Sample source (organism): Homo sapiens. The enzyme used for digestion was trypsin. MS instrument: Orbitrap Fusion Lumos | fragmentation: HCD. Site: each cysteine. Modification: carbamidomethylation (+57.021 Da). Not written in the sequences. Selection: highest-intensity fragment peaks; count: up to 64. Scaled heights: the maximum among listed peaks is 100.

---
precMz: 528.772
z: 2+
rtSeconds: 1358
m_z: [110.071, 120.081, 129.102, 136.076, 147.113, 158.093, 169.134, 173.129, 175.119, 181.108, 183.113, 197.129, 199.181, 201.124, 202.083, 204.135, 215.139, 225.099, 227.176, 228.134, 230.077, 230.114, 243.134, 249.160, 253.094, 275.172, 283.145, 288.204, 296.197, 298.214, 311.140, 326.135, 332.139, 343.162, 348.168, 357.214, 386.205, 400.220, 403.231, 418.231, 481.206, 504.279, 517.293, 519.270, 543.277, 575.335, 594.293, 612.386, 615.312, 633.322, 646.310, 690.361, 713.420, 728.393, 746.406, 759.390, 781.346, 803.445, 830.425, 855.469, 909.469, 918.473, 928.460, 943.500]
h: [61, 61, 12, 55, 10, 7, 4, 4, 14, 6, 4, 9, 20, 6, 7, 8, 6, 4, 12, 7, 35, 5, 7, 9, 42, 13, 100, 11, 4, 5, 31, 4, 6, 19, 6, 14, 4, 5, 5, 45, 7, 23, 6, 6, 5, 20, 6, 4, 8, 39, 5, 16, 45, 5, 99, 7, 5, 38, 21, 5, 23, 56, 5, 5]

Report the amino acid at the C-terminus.
That is lysine (K).

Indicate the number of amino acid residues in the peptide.
The peptide has 9 residues.

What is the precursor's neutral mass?
Evaluating 2 × (m/z − 1.00728) gives 1055.529 Da.

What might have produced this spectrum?
#1 FYLETQAGK 99%

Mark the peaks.
147.113 is y1+ +K, 204.135 is y2+ +G, 275.172 is y3+ +A, 403.231 is y4+ +Q, 504.279 is y5+ +T, 633.322 is y6+ +E, 746.406 is y7+ +L, 909.469 is y8+ +Y, 311.140 is b2+ +FY, 129.102 is y1-H2O+, 386.205 is y4-NH3+, 615.312 is y6-H2O+, 728.393 is y7-H2O+, 283.145 is a2+, 215.139 is int LE-CO, 230.114 is int TQ, 243.134 is int LE, 120.081 is imm F, 136.076 is imm Y

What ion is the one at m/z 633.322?
Ion y6+ is the peak at m/z 633.322: the last 6 residues (ETQAGK), charge 1+.

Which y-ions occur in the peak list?
y1, y2, y3, y4, y5, y6, y7 and y8.